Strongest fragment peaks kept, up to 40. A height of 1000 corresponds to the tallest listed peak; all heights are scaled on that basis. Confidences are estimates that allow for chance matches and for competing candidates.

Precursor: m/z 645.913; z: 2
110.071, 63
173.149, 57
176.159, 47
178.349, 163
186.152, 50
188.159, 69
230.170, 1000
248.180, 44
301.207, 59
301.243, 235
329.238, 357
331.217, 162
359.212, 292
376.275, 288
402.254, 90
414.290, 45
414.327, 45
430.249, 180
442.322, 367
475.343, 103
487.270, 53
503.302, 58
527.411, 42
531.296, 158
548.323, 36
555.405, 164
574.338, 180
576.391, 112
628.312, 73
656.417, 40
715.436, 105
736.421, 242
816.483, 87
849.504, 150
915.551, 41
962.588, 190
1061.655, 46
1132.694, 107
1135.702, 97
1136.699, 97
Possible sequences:
1) (tmt)-VLIC(cam)TVK(tmt) [very strong]
Modified residues: a TMT 6/10/11-plex tag on the N-terminus, carbamidomethylation on C4 and a TMT 6/10/11-plex tag on K7; Theoretical neutral mass: 1289.8147 Da; Intensity explained: 61%; Bond coverage: 6 of 6; Stretches of unproven order: none
Interpreted peaks:
ion	m/z
intact tag	230.17
a1	301.24
b1	329.24
y1	376.28
a2	414.33
b2	442.32
y2	475.34
a3	527.41
b3	555.41
y3	576.39
b4	715.44
y4	736.42
b5	816.48
y5	849.50
b6	915.55
y6	962.59

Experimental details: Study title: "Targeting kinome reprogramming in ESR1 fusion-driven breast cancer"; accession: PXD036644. Species in the dataset: Homo sapiens and Mus musculus. Sample details: material: patient-derived xenograft tumor; clinical group: ER-positive breast cancer; fraction: 05. Digestion enzyme: trypsin. MS/MS on LTQ Orbitrap, fragmentation by HCD.